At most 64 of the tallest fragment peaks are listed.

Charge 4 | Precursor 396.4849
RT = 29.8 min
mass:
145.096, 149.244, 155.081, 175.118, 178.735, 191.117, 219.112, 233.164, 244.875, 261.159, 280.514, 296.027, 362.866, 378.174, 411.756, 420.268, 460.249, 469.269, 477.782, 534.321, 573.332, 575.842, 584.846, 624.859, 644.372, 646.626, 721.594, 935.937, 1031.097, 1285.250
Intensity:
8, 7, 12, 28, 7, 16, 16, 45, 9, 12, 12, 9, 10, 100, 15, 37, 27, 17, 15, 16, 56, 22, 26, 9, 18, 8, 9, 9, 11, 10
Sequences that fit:
- FLGPTLDGVRPVRR: very likely
Mods: none; Calculated mass: 1581.9103 Da; Error: +0.1 ppm; Cleavages seen: 6 of 13; Measured neutral mass: 1581.910 Da; Order not shown by the fragments: F1-L2, G3-P4, G8-R13
Identified fragments:
155.08  internal GP
175.12  y1
233.16  a2
261.16  b2
280.51  y7³⁺
411.76  y7-NH3²⁺
420.27  y7²⁺
469.27  y8-NH3²⁺
477.78  y8²⁺
534.32  y9²⁺
575.84  y10-H2O²⁺
584.85  y10²⁺
624.86  y11-NH3²⁺

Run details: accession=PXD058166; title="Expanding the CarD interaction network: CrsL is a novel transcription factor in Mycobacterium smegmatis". Taxonomy: Mycolicibacterium smegmatis. Conditions of this sample: material: cells; genotype: ApeB-FLAG; treatment: anhydrotetracycline induction; dose: 10 ng/mL anhydrotetracycline; time: stationary phase (24 h); medium: Middlebrook 7H9 with 0.2% glycerol and 0.05% Tween 80; extract: anti-FLAG immunoprecipitation eluate. The protein sample was treated with trypsin for digestion. Instrument: Orbitrap Fusion Lumos; fragmentation: HCD.